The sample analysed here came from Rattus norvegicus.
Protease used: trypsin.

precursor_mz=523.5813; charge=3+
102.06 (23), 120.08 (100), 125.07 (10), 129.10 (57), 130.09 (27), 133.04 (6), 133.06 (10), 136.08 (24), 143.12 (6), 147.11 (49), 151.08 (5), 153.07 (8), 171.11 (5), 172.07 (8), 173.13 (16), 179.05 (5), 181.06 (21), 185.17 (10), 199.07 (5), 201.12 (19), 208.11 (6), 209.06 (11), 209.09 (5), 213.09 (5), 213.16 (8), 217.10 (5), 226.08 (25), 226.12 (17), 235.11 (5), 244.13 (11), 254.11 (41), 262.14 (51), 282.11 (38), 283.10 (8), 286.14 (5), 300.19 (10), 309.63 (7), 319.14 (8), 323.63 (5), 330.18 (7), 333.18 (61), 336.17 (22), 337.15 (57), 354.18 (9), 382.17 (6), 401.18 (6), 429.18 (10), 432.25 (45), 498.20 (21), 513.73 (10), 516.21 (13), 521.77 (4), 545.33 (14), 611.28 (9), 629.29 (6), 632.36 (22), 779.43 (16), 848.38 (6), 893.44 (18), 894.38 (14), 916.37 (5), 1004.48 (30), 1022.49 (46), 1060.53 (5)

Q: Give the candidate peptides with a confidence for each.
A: ENGVC[+57.0215]TEFSLVADK
Match confidence: 99%
Competing matches: none

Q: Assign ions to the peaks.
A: [(102.06, "a(1)"), (120.08, "F immonium"), (129.10, "y(1)-H2O"), (130.09, "y(1)-NH3"), (133.04, "C(cam) immonium"), (147.11, "y(1)"), (226.08, "b(2)-H2O"), (244.13, "y(2)-H2O"), (262.14, "y(2)"), (283.10, "b(3)-H2O"), (286.14, "internal-VAD"), (300.19, "internal-SLV"), (333.18, "y(3)"), (382.17, "b(4)-H2O"), (432.25, "y(4)"), (545.33, "y(5)"), (632.36, "y(6)"), (779.43, "y(7)")]

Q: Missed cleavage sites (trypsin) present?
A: Zero.

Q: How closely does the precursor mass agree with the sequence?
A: Against the calculated m/z of 523.5802, the error is +2.1 ppm.

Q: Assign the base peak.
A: You are looking at F immonium at m/z 120.08, which corresponds to the immonium ion of phenylalanine.